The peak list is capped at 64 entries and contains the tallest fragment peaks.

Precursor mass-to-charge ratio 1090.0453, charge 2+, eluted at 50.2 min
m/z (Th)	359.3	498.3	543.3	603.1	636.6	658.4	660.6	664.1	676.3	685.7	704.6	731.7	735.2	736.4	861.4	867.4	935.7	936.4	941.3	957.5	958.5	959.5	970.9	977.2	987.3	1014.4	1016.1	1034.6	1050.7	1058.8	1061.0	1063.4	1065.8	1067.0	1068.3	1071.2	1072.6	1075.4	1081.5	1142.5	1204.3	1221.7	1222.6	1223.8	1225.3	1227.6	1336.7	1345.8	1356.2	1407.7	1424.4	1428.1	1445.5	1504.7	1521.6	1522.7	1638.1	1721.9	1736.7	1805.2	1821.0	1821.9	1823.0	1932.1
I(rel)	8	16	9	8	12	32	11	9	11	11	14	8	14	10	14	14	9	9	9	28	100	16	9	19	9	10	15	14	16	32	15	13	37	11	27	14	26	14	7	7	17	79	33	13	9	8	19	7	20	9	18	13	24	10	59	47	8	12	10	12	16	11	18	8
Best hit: [TMT6plex]-DVVDNADGTQTVNYVPSR
Est. probability: 0.99
Elemental formula: C89[13C]4H148N25[15N]O34; Monoisotopic mass: 2178.0756 Da; Precursor mass error: +0.2 ppm; From protein: Filamin-A (FLNA, P21333); Location: 1498-1515; Species: Homo sapiens; Peptide ends: one end was not made by the enzyme; Stretches of unproven order: D1-V3, G8-Q10, V12-Y14, P16-R18
Ions assigned: 359.3 (y3); 543.3 (b3); 658.4 (b4); 704.6 (y13++); 935.7 (y8); 958.5 (b7); 959.5 (b7 isotope); 1221.7 (y11); 1222.6 (y11 isotope); 1227.6 (b10-NH3); 1336.7 (y12); 1345.8 (b11); 1407.7 (y13); 1504.7 (y14-NH3); 1521.6 (y14); 1522.7 (y14 isotope); 1721.9 (b14); 1821.0 (b15); 1821.9 (b15 isotope)

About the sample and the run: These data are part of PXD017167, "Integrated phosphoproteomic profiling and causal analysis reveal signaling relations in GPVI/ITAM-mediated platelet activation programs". Sample species: Homo sapiens. The study maps phosphorylation signaling events during GPVI/ITAM-mediated stimulation of human platelets using a TMT-based phosphoproteomics workflow with causal inference analysis. Washed platelets from healthy donors were stimulated with the GPVI agonist CRP-XL under two conditions (with or without secondary-mediator inhibitors, both with Integrilin), and the multiplexed samples were enriched for phosphotyrosine peptides and then for phosphopeptides with TiO2. Conditions of this sample: material: washed platelets; clinical group: healthy; extract: phosphotyrosine immunoaffinity enriched peptides. Protease for the digest: trypsin. Note that fragmentation was by CID. Expect fragment mass errors of up to 0.5 m/z.